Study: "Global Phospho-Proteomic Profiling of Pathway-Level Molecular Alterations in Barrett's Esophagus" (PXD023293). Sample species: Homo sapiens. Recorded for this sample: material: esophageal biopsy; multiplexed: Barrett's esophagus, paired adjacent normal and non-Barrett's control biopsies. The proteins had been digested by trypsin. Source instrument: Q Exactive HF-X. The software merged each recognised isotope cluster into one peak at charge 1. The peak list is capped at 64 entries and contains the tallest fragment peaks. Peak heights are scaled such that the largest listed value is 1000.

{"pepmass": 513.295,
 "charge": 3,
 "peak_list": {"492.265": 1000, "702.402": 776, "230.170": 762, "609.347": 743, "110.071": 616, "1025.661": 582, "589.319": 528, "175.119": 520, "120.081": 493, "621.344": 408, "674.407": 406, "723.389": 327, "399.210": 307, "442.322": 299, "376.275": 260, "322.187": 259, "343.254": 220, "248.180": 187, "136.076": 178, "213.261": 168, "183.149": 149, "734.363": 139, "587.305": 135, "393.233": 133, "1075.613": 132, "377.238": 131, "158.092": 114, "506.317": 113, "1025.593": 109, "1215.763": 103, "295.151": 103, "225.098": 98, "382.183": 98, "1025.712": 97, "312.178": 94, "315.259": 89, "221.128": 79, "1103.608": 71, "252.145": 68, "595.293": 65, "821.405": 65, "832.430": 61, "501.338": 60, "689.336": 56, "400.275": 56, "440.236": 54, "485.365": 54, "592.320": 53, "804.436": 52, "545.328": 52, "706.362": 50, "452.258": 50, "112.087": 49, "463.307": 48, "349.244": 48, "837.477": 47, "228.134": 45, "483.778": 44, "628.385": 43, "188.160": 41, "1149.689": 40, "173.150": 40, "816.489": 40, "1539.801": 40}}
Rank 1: [TMT6plex]-FDPLINPISHR
Match probability: 99%
Not ruled out: nothing close
Modifications: a TMT 6/10/11-plex tag on the N-terminus | Elemental formula: C68[13C]4H113N18[15N]O18 | Calculated monoisotopic mass: 1536.8616 Da | Intensity explained: 60% | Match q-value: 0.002 | Species: Homo sapiens | Neutral mass: 1536.863 Da | Termini: one end was not made by the enzyme
Marked peaks: imm H = 110.071, imm R-NH3 = 112.087, imm F = 120.081, y1-NH3 = 158.092, y1 = 175.119, int(SH) = 225.098, int(IN) = 228.134, intact tag = 230.170, y2-NH3 = 295.151, y2 = 312.178, a1 = 349.244, b1 = 377.238, y3-NH3 = 382.183, y3 = 399.210, b2 = 492.265, b3 = 589.319, y5-NH3 = 592.320, y5 = 609.347, a4 = 674.407, b4 = 702.402, y6-NH3 = 706.362, y6 = 723.389